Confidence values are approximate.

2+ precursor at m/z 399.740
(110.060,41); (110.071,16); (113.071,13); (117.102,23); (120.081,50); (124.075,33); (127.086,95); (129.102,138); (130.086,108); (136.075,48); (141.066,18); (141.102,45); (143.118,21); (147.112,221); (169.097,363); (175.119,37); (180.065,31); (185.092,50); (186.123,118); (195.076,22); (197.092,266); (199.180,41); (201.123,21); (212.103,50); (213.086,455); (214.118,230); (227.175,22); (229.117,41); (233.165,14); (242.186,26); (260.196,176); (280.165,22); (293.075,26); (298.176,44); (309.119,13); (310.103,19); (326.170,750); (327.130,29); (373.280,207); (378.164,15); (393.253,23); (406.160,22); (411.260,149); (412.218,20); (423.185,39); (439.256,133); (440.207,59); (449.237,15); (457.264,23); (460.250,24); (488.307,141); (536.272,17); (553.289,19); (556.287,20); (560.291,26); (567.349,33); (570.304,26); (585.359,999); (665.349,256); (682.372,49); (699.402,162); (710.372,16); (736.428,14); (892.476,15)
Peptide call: VNPDLLK
ID confidence: 99%
Could also be: n/a
Modifications: none
Chemical formula: C36H63N9O11
Calculated monoisotopic mass: 797.4647 Da
Backbone bonds with an ion: 6 of 6
Protein: Protein SLFN14 (SLFN14, P0C7P3)
Protein positions: 262-268
Taxon: Homo sapiens
Interpreted peaks: y1-H2O = 129.10 | y1-NH3 = 130.09 | y1 = 147.11 | int. PD-CO = 185.09 | a2 = 186.12 | b2-NH3 = 197.09 | int. LL-CO = 199.18 | int. DL-CO = 201.12 | int. NP = 212.10 | int. PD = 213.09 | b2 = 214.12 | int. LL = 227.18 | int. DL = 229.12 | y2-H2O = 242.19 | y2 = 260.20 | int. PDL = 326.17 | int. NPD = 327.13 | y3 = 373.28 | int. PDLL = 439.26 | y4 = 488.31 | y5-H2O = 567.35 | y5 = 585.36 | y6-NH3 = 682.37 | y6 = 699.40

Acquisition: The sample derives from Homo sapiens. Lysates competed with 20 µM compound or DMSO, enriched on UNC0965 streptavidin beads, eluted, reduced, alkylated, precipitated, trypsin digested, SPE desalted; nano-UPLC EASY-spray C18, 60 min gradient, Q Exactive DDA top15 HCD, label-free quantification. Digestion was done with trypsin. Analysis was carried out on Q Exactive. Multiply charged fragments may be listed at their singly charged m/z, since the data were charge-deconvoluted.